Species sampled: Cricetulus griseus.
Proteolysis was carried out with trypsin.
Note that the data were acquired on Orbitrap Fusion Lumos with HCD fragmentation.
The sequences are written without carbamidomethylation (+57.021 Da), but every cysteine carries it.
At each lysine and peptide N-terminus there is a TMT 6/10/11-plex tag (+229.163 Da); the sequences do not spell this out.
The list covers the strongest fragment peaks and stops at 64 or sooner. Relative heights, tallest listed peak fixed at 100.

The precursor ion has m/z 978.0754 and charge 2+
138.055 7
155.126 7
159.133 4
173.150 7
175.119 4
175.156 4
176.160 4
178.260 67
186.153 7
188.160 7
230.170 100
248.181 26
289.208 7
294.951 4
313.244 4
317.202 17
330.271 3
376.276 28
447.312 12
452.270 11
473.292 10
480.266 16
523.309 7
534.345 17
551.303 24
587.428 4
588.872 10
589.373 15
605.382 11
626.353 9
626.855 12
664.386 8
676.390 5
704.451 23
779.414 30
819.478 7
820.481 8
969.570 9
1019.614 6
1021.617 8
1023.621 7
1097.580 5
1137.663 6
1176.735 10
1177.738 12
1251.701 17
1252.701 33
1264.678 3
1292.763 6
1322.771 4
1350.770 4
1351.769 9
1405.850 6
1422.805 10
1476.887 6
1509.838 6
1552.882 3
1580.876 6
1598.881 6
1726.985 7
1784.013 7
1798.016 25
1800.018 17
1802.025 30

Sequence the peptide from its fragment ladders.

For the precursor at m/z 978.0754 in charge state 2+, the neutral mass is 1954.136 Da.

From a start of water plus a proton (19.018), the y ions read from the C-terminal end:
y1 376.276: +357.258 = K(+229.16)
y2 447.312: +71.036 = A
y3 534.345: +87.033 = S
y4 605.382: +71.037 = A
y5 704.451: +99.069 = V
y6 819.478: +115.027 = D
y7 1176.735: +357.257 = K(+229.16)
Interval from the last y ion to the full peptide (MH+): 778.41 = an open gap

The b series is read from the N-terminus and starts from a proton (1.007):
b1 317.202: +316.195 = S with the terminal +229.16
b2 480.266: +163.064 = Y
b3 551.303: +71.037 = A
b4 664.386: +113.083 = L/I
b5 779.414: +115.028 = D
b7 1251.701: +472.287 = a gap that fits D + K(+229.16) (order open)
b8 1350.770: +99.069 = V

The matched peptide reads SYALDKDVASAK and has a calculated mass of 1954.134 Da. The masses do not tell L from I, so that choice is not read from the ladders.

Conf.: almost certain
Fragment annotation:
- tag ion, 230.170
- a1, 289.208
- b1, 317.202
- y1, 376.276
- y2, 447.312
- a2, 452.270
- b2, 480.266
- a3, 523.309
- y3, 534.345
- b3, 551.303
- y7 2+, 588.872
- y4, 605.382
- b7 2+, 626.353
- b7 2+ isotope, 626.855
- b4, 664.386
- y5, 704.451
- b5, 779.414
- y6, 819.478
- parent-NH3 2+, 969.570
- y7, 1176.735
- y7 isotope, 1177.738
- b7, 1251.701
- a8, 1322.771
- b8, 1350.770